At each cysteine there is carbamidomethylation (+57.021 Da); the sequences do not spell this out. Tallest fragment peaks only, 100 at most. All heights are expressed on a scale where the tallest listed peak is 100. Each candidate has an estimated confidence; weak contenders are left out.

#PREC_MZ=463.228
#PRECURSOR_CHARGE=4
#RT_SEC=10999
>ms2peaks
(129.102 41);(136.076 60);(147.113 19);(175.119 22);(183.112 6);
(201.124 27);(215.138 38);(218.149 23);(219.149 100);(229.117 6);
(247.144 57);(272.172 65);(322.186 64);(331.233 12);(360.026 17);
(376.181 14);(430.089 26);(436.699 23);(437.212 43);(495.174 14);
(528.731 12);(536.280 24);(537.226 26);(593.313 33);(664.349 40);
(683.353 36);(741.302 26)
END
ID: DKTHGDFASNIAMMLAK
Confidence: 90%
Calculated monoisotopic mass: 1848.8862 Da
Species: Pseudomonas putida
Observed mass: 1848.883 Da
Peak identities:
- y1, 147.113
- y2, 218.149
- y3, 331.233
- y5, 593.313
- y6, 664.349
- b8^2, 436.699
- y1-H2O, 129.102
- y2-NH3, 201.124

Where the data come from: The sample material stems from Pseudomonas putida KT2440. Sample details: strain: PaW85 (KT2440 isogenic); material: whole cells; genotype: rluA deletion; medium: M9 glucose + casamino acids; time: mid-log phase. Digest: trypsin. The peptides were measured on LTQ Orbitrap XL.